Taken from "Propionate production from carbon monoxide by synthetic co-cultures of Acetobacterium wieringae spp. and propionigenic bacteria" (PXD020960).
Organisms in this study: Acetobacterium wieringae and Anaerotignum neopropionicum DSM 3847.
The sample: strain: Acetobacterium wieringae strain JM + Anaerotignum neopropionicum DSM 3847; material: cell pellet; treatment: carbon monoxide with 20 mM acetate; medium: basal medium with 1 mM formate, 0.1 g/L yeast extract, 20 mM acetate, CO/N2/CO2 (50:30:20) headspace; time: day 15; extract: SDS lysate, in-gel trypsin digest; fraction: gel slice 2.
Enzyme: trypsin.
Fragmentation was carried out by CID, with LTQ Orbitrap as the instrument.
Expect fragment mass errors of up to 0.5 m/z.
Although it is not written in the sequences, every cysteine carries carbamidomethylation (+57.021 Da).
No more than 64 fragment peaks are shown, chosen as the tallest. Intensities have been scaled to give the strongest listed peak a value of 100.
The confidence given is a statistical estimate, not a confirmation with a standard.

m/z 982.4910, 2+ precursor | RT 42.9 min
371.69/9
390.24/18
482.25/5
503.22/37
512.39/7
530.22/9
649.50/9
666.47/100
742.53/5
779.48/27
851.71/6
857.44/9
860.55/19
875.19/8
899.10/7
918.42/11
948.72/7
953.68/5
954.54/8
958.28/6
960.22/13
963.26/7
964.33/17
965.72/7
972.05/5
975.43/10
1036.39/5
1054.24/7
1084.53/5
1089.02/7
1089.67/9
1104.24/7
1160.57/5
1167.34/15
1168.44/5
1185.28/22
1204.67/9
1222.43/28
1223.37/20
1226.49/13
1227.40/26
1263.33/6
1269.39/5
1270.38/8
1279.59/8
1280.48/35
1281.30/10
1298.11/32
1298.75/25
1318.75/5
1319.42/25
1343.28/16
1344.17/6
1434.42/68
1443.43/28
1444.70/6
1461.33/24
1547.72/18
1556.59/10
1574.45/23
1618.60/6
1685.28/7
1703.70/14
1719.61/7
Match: MLTAIDDDNPVIYLENK
Est. probability: 0.99
Molecular formula: C86H138N20O30S
Precursor error: +3.4 ppm
Share of listed intensity explained: 61%
Backbone bonds with an ion: 13 of 16
Precursor neutral mass: 1962.967 Da
Explained peaks:
- y5, 666.47
- y12, 1434.42
- y4, 503.22
- b12-H2O, 1280.48
- b13-H2O, 1443.43
- y6, 779.48
- b12, 1298.75
- y11, 1319.42
- b14, 1574.45
- b11, 1185.28
- y15(2+) or y7-H2O, 860.55
- y13, 1547.72
- y3, 390.24
- b11-H2O, 1167.34
- b15, 1703.70
- b12-H2O 13C, 1281.30
- b14-H2O, 1556.59
- y8, 975.43
- y9, 1089.67
- b5, 530.22
- y10, 1204.67
- b8-H2O, 857.44
- b8, 875.19
- b5-H2O, 512.39
- y15, 1719.61
- y14, 1618.60
- b13-NH3, 1444.70